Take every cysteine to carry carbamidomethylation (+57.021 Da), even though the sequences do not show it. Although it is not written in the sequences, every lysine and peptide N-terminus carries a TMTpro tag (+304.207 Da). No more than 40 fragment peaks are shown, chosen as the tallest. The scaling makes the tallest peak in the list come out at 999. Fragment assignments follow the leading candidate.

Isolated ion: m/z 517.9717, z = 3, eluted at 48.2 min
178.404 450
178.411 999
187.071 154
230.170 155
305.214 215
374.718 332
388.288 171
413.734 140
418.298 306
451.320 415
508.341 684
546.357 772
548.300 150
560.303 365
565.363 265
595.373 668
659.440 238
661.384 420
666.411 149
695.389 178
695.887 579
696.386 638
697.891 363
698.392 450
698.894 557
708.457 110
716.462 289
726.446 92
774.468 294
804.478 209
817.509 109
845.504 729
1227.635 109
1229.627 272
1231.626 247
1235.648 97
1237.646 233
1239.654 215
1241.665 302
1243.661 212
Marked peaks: -
Candidate sequences: unidentified

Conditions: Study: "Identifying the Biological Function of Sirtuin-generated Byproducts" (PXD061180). Source organism: Homo sapiens. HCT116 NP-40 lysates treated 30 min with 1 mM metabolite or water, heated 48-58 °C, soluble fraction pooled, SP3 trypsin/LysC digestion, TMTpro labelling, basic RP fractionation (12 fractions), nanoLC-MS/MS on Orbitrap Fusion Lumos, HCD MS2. Digested with trypsin. MS/MS on Orbitrap Fusion Lumos, fragmentation by HCD.